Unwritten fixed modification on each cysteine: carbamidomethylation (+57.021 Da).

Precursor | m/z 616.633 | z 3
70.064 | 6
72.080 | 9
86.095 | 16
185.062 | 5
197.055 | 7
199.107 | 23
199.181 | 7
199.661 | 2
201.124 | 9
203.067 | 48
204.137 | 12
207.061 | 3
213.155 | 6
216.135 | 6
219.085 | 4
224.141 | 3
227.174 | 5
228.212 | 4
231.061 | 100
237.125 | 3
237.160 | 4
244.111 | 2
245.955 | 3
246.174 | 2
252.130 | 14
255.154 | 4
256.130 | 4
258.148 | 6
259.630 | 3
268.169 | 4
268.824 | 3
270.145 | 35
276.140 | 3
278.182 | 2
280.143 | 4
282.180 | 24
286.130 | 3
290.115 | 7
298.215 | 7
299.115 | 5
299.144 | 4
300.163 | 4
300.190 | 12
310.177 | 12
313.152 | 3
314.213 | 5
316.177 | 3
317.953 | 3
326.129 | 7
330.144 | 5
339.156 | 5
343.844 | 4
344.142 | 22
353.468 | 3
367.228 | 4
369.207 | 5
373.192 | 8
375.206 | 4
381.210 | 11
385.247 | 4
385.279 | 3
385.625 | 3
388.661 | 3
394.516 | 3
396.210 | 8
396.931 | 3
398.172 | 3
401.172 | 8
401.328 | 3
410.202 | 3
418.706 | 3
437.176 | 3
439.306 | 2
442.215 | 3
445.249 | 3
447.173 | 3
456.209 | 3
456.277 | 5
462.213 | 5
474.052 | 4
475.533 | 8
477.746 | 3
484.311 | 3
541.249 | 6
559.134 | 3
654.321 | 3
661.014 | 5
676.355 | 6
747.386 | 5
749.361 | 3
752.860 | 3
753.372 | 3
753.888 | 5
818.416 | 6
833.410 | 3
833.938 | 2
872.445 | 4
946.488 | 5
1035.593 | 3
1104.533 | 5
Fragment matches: Imm-P = 70.06, Imm-L/I = 86.10, a(2)+ = 203.07, b(2)+ = 231.06, AMS internal = 290.12, y(2)+ = 310.18, y(5)++ = 316.18, b(3)-H2O+ = 326.13, b(3)+ = 344.14, y(3)+ = 381.21, y(14)++ = 752.86, y(7)+ = 833.41, y(8)+ = 946.49
Candidate: DDLPTAMSALSDLHAYK (50%)

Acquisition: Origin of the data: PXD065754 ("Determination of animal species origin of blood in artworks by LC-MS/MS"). Sample details: extract: tryptic peptide digest. Digested with trypsin. Measured on timsTOF HT.